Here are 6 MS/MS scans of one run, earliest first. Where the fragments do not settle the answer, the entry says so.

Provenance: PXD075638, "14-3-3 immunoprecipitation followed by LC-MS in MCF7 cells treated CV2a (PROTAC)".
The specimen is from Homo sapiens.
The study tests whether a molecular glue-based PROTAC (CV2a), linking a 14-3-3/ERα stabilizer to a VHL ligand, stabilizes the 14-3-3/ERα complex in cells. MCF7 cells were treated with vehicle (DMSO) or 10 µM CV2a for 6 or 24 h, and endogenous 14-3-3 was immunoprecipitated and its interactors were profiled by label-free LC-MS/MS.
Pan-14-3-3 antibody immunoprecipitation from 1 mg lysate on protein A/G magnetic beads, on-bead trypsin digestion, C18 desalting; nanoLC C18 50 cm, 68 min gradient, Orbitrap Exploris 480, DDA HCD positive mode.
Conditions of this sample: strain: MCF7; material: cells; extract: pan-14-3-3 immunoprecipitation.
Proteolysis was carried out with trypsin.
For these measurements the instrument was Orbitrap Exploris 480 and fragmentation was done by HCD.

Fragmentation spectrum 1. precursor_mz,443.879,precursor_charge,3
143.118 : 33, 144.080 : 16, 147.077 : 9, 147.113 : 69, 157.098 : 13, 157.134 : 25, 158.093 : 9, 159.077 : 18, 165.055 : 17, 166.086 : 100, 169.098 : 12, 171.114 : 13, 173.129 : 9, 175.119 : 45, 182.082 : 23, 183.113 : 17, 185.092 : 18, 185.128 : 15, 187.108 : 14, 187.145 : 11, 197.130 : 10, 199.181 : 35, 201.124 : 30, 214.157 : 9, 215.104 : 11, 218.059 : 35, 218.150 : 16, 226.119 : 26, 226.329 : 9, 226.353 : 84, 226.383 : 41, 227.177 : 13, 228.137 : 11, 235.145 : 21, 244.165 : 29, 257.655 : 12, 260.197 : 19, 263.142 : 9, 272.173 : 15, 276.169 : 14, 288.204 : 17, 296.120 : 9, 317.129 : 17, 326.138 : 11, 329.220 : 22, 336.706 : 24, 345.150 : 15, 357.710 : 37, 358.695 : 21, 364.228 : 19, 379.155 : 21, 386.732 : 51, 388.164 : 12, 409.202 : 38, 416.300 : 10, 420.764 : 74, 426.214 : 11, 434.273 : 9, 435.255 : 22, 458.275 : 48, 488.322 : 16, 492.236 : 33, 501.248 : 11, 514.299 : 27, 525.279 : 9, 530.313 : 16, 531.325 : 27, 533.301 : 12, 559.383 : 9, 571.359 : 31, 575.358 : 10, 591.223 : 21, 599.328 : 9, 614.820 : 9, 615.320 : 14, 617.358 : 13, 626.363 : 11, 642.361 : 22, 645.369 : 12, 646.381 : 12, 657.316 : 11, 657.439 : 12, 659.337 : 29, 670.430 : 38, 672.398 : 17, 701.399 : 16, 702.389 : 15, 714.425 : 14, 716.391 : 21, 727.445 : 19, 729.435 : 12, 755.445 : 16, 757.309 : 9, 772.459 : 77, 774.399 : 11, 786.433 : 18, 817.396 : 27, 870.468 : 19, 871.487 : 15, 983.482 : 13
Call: LIHNSHDPSYF
Probability correct: 0.40
Other candidates: something unlisted - 0.60
Peak annotations: y1 = 166.086; b2 = 227.177; b3 = 364.228; b7 = 817.396; b7²⁺ = 409.202; b9²⁺ = 501.248; b9-H2O = 983.482; b9-H2O²⁺ = 492.236; a2 = 199.181

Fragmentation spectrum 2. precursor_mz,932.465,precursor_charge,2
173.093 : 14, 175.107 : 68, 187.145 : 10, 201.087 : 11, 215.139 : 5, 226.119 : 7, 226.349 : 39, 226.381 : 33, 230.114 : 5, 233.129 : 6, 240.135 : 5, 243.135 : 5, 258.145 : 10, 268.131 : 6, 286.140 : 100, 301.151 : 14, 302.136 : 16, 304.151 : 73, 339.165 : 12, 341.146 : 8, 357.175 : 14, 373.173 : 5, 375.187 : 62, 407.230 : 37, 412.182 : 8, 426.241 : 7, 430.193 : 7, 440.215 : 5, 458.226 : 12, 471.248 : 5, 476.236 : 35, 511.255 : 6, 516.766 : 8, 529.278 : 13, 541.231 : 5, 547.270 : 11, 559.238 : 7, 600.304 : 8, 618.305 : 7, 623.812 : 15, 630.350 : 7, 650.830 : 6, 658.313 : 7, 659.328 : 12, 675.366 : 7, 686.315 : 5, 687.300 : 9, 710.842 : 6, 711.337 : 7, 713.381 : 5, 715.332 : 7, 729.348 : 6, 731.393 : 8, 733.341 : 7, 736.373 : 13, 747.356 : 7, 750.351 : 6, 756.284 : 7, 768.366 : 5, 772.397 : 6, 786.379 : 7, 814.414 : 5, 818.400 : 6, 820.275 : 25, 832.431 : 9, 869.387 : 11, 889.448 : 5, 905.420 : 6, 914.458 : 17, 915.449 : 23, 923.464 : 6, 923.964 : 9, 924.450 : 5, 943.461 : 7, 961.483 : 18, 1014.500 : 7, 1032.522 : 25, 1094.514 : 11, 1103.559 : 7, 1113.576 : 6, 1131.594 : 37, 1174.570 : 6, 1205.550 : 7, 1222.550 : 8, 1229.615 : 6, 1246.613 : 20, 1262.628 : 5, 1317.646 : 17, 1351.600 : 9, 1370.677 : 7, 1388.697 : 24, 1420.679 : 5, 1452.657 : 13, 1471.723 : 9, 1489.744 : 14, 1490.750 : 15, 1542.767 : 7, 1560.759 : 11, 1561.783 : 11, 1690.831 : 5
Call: unknown

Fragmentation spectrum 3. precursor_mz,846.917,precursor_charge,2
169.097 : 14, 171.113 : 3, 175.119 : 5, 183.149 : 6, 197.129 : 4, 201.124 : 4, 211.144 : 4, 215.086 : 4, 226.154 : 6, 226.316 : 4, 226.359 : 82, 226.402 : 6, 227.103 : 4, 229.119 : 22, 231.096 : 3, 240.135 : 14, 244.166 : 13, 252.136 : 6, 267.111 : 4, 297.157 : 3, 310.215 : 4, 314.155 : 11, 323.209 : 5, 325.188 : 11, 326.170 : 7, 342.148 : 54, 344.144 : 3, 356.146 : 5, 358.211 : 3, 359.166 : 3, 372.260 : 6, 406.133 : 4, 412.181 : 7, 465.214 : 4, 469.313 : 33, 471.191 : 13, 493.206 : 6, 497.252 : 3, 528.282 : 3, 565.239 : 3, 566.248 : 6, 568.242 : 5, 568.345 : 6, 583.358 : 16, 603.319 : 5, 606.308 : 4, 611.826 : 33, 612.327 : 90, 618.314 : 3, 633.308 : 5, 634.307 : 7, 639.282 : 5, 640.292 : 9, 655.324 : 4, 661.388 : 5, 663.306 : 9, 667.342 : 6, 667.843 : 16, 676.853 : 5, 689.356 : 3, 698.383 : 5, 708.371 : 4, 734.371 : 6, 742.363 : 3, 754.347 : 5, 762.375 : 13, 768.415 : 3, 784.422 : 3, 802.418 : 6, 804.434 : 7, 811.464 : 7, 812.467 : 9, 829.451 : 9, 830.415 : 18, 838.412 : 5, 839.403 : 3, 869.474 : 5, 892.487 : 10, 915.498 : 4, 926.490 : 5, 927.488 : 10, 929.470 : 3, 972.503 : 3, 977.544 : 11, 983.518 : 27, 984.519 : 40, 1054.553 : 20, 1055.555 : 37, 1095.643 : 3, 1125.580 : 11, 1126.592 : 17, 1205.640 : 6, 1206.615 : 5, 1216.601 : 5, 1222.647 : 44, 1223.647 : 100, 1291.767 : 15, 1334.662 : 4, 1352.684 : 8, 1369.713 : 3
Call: C[Pyro-carbamidomethyl]VVEPAAGDLDNPPKK
Probability correct: 0.70
Other candidates: something unlisted - 0.30
Peak annotations: y3 = 372.260; y4 = 469.313; y5 = 583.358; y6 = 698.383; y7 = 811.464; y8 = 926.490; y9 = 983.518; y10 = 1054.553; y11 = 1125.580; y12 = 1222.647; y12²⁺ = 611.826; b3 = 342.148; b4 = 471.191; b5 = 568.242; b6 = 639.282; y12-NH3²⁺ = 603.319; y13-NH3 = 1334.662; y13-H2O²⁺ = 667.342; a2 = 215.086; a3 = 314.155; precursor-NH3²⁺ = 838.412; int PAA = 240.135; int PAAG = 297.157; int PPK = 323.209; int VEP = 326.170; int DLD = 344.144; int PAAGD = 412.181

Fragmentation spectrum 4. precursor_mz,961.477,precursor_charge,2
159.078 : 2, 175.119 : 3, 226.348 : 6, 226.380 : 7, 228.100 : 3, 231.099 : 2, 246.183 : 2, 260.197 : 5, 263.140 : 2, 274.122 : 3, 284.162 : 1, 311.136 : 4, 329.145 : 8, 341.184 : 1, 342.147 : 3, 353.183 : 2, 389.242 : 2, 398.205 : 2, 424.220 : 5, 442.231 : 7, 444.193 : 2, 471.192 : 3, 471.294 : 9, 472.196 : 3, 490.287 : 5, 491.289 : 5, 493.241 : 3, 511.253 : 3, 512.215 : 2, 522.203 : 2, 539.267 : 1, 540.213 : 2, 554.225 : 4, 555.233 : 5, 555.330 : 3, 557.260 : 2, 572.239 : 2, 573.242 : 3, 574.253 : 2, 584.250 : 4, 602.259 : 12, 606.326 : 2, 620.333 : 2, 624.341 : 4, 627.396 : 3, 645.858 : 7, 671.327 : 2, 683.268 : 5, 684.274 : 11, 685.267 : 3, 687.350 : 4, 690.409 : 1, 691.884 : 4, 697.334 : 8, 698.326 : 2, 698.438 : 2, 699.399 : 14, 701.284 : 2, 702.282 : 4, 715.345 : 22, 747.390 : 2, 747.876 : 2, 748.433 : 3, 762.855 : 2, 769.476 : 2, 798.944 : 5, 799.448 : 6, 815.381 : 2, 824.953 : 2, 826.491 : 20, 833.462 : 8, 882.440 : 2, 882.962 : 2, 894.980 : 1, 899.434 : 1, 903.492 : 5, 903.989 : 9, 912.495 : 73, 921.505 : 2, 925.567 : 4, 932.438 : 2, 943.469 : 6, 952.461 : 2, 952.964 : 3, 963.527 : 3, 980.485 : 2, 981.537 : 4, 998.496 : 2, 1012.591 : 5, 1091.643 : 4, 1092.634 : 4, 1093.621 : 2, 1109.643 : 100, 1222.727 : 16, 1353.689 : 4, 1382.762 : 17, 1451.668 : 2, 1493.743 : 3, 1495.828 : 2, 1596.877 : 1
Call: SAS[Phospho]TLC[Carbamidomethyl]LPSVGAARPQVK
Probability correct: 0.98
Other candidates: none in contention
Calculated monoisotopic mass: 1920.9492 Da
Share of listed intensity explained: 64%
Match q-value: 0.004
Order not fixed by the main ion series: S1-A2, P15-Q16, V17-K18
Peak annotations: y2 = 246.183; y4 = 471.294; y5 = 627.396; y6 = 698.438; y7 = 769.476; y8 = 826.491; y9 = 925.567; y10 = 1012.591; y11 = 1109.643; y11²⁺ = 555.330; y12 = 1222.727; y13 = 1382.762; y13²⁺ = 691.884; y14 = 1495.828; y14²⁺ = 748.433; y15 = 1596.877; y15²⁺ = 798.944; y16²⁺ = 882.440; b2 = 159.078; b5 = 540.213; b14 = 1451.668; y11-H2O = 1091.643; y11-NH3 = 1092.634; y16-H3PO4²⁺ = 833.462; b3-H3PO4 = 228.100; b4-H3PO4 = 329.145; b5-H3PO4 = 442.231; b5-H2O = 522.203; b6-H3PO4 = 602.259; b7-H3PO4 = 715.345; b9-H3PO4 = 899.434; b10-H3PO4 = 998.496; b14-H3PO4 = 1353.689; a5 = 512.215; precursor-H3PO4²⁺ = 912.495; precursor-H2O²⁺ = 952.461; precursor-NH3²⁺ = 952.964; int LC[Carbamidomethyl] = 274.122; int PSV = 284.162; int PSVG = 341.184; y15²⁺ iso1 = 799.448

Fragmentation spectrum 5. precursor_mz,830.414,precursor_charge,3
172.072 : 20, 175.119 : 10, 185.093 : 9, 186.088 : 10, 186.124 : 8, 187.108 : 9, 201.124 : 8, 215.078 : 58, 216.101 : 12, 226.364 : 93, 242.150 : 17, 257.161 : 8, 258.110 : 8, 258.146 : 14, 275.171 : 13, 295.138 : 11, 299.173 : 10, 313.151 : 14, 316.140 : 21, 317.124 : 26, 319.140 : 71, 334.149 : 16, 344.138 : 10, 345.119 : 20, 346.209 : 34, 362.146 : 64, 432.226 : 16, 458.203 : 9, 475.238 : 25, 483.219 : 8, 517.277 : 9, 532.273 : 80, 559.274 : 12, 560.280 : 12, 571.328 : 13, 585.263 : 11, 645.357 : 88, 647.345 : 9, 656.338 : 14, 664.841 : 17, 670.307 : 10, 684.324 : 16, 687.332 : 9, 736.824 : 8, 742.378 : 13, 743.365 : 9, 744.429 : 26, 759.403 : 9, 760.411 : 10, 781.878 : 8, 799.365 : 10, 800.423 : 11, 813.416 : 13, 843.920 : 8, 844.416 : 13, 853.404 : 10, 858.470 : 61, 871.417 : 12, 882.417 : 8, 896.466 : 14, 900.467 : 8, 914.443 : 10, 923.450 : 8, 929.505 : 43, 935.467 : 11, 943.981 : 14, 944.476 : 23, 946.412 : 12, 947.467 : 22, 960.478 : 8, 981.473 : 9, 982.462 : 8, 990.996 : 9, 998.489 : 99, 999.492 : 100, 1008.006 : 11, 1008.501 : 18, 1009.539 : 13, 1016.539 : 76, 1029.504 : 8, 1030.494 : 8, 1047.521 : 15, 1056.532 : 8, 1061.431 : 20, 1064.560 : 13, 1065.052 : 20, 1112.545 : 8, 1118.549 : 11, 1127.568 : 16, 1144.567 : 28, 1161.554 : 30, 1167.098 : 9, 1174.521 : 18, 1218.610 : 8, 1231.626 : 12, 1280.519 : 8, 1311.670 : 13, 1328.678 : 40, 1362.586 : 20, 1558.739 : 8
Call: [Carbamyl]-NGFIQSLKDDPSQSANVLGEAQK
Probability correct: 0.55
Other candidates: something unlisted - 0.45
Peak annotations: y2 = 275.171; y3 = 346.209; y5 = 532.273; y6 = 645.357; y7 = 744.429; y8 = 858.470; y9 = 929.505; y10 = 1016.539; y12 = 1231.626; y13 = 1328.678; y13²⁺ = 664.841; y15 = 1558.739; y16²⁺ = 843.920; y17²⁺ = 900.467; y18²⁺ = 943.981; y20²⁺ = 1064.560; b2 = 215.078; b3 = 362.146; b4 = 475.238; b10 = 1161.554; b19²⁺ = 1008.006; y2-H2O = 257.161; y2-NH3 = 258.146; y11-NH3 = 1127.568; y13-NH3 = 1311.670; y13-NH3²⁺ = 656.338; y18-NH3²⁺ = 935.467; b3-H2O = 344.138; b3-NH3 = 345.119; b4-NH3 = 458.203; b9-NH3 = 1029.504; b17-NH3²⁺ = 914.443; a3 = 334.149; int PS = 185.093; int AN = 186.088; int SL = 201.124; int IQ = 242.150; int GEA = 258.110; int PSQ = 313.151; int PSQSAN = 585.263; y16²⁺ iso1 = 844.416; y18²⁺ iso1 = 944.476; b19²⁺ iso1 = 1008.501

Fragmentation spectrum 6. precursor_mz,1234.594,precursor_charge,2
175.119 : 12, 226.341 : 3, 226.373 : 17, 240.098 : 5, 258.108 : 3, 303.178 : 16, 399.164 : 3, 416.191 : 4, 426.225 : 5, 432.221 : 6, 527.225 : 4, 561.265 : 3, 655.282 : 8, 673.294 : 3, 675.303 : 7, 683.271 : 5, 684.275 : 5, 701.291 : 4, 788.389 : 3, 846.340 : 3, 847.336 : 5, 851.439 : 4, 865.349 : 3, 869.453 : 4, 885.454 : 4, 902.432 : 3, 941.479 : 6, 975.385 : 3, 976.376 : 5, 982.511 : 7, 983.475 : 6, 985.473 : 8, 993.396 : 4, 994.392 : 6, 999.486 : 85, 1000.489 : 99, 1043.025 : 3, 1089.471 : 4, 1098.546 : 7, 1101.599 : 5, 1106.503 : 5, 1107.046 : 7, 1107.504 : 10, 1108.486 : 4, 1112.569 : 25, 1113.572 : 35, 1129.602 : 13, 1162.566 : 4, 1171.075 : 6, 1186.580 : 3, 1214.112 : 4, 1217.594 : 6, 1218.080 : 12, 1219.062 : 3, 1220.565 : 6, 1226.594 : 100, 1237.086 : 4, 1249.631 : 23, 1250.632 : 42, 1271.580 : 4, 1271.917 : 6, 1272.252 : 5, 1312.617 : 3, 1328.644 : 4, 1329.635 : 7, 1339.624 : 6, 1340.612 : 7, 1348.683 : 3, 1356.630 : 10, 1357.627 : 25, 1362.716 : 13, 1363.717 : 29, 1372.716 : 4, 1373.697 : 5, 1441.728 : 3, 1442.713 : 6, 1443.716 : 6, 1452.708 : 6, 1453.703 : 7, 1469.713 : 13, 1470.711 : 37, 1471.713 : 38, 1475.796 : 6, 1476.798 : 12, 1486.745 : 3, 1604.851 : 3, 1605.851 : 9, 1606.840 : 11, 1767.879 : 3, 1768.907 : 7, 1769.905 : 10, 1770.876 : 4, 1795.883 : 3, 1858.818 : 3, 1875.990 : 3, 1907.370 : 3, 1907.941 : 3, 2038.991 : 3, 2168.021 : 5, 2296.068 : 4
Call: EQQN[Ammonia-loss]AFYEILHLPNLNEEQR
Probability correct: 0.45
Other candidates: EQQ[Ammonia-loss]NAFYEILHLPNLNEEQR - 0.30; something unlisted - 0.25
Peak annotations (top candidate): y1 = 175.119; y2 = 303.178; y3 = 432.221; y4 = 561.265; y5 = 675.303; y6 = 788.389; y7 = 902.432; y8 = 999.486; y9 = 1112.569; y10 = 1249.631; y11 = 1362.716; y12 = 1475.796; y13 = 1604.851; b2 = 258.108; b6 = 701.291; b8 = 993.396; b11 = 1356.630; b12 = 1469.713; b16 = 1907.941; b2-H2O = 240.098; b6-H2O = 683.271; b7-H2O = 846.340; b7-NH3 = 847.336; b8-H2O = 975.385; b8-NH3 = 976.376; a6 = 673.294; y8 iso1 = 1000.489